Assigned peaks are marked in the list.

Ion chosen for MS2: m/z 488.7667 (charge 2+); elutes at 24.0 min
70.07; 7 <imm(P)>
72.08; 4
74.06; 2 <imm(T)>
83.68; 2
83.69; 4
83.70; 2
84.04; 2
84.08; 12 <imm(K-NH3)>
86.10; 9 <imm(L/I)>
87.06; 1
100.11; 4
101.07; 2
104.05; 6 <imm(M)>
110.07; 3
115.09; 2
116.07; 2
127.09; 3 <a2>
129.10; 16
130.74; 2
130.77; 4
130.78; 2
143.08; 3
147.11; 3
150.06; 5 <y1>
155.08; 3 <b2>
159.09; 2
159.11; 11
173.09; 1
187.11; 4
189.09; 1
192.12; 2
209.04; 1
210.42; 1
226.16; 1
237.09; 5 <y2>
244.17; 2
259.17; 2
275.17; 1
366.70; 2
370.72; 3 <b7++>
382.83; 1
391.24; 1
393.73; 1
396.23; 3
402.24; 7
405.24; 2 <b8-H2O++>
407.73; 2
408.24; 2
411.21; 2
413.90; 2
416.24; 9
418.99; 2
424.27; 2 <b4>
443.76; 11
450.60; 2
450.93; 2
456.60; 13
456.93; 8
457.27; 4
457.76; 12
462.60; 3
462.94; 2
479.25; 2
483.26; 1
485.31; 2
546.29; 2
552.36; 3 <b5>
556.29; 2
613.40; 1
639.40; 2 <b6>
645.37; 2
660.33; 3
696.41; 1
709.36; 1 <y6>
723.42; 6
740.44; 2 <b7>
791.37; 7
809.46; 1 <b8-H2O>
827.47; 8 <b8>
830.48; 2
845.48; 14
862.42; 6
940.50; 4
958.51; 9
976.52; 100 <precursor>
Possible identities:
1. GPIRKSTSM - 0.99
Modifications: none
Formula: C40H73N13O13S
Backbone bonds with an ion: 7 of 8
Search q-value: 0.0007
Source protein: Intersectin-1 (ITSN1, Q15811)
Organism: Homo sapiens
Precursor neutral mass: 975.519 Da

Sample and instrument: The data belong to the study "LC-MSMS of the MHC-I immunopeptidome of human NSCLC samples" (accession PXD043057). Organism: Homo sapiens. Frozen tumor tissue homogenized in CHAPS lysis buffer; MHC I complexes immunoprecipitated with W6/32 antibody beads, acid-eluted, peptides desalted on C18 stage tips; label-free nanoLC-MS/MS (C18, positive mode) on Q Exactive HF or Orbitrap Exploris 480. The spectra come from peptides that were not subjected to protease digestion.